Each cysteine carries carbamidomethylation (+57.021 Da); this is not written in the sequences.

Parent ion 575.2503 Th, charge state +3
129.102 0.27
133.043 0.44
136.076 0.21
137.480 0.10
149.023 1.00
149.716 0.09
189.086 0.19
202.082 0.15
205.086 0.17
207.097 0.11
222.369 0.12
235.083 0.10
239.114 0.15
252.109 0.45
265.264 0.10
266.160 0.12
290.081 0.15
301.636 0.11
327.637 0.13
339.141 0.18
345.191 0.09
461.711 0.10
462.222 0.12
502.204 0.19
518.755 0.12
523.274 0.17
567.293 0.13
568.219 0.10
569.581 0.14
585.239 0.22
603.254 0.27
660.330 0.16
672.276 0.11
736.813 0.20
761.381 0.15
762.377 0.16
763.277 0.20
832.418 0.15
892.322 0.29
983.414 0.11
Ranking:
  HNSYTCEATHKTSTS, probability 0.99
PTMs: only the fixed ones
Chemical formula: C69H106N22O28S
Monoisotopic mass: 1722.7268 Da
Error: +1.3 ppm
Cleavages seen: 10 of 14
Order not fixed by the main ion series: H1-N2, K11-S13, T14-S15
Fragment annotation:
133.043 → Imm-C(cam)
136.076 → Imm-Y
189.086 → y2-H2O
202.082 → int(NS)
207.097 → y2
235.083 → b2-NH3
239.114 → int(TH)
252.109 → b2
266.160 → int(HK)
290.081 → int(CE)
339.141 → b3
502.204 → b4
523.274 → y5
569.581 → parent-NH3+++
585.239 → b5-H2O
603.254 → b5
660.330 → y6
736.813 → y13++
761.381 → y7
763.277 → b6
832.418 → y8
892.322 → b7

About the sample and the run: The study covers Homo sapiens and Mus musculus. Digest: trypsin. MS/MS acquired on Q Exactive.